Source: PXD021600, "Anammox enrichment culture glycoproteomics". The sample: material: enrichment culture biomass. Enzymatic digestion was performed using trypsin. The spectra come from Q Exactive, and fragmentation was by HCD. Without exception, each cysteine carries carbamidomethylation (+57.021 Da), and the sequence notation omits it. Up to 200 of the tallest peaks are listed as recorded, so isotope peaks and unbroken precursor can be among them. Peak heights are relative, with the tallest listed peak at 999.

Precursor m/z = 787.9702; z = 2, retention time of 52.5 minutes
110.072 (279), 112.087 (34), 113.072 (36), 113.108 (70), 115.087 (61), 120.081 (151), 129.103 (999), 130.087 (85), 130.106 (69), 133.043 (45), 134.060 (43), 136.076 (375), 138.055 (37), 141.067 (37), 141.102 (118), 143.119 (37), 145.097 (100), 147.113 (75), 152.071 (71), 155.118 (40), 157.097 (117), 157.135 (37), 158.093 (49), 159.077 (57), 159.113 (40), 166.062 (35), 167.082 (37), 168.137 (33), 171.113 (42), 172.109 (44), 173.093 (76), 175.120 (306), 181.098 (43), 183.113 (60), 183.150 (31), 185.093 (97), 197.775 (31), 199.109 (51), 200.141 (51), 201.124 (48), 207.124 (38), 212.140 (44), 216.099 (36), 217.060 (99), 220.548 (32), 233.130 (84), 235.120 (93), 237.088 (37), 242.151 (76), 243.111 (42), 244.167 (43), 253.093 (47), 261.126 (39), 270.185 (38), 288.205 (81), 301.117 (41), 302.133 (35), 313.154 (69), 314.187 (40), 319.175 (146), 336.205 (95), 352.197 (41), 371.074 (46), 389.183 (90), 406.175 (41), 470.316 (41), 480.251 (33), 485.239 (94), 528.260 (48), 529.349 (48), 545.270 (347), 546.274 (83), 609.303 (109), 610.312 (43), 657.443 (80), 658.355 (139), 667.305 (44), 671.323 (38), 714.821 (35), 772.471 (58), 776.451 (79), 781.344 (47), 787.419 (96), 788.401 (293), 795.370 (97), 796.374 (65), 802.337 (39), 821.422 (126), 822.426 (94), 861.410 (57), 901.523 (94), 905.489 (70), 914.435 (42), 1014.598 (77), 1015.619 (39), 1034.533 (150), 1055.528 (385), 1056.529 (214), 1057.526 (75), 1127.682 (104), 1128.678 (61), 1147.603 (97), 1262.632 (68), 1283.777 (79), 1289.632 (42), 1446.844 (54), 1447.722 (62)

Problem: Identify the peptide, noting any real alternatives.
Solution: KYGVLIEDKGIALR
Certainty: very strong

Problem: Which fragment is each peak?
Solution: 112.087 imm(R-NH3), 136.076 imm(Y), 158.093 y1-NH3, 175.120 y1, 288.205 y2, 529.349 y5, 657.443 y6, 772.471 y7, 901.523 y8, 1014.598 y9, 1127.682 y10, 1128.678 y10 iso1, 1283.777 y12, 1446.844 y13

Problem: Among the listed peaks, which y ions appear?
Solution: y1, y2, y5, y6, y7, y8, y9, y10, y12 and y13.

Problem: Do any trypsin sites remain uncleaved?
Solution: Number missed: 2, directly after K1 and K9.

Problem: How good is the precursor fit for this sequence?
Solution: The m/z calculates to 787.9669, so the error is +4.2 ppm.

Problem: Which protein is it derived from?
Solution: Alkyl hydroperoxide reductase C (kustc0541, Q1PVM6, Kuenenia stuttgartiensis), residues 109 to 122 (not unique: other genes encoding it, 2).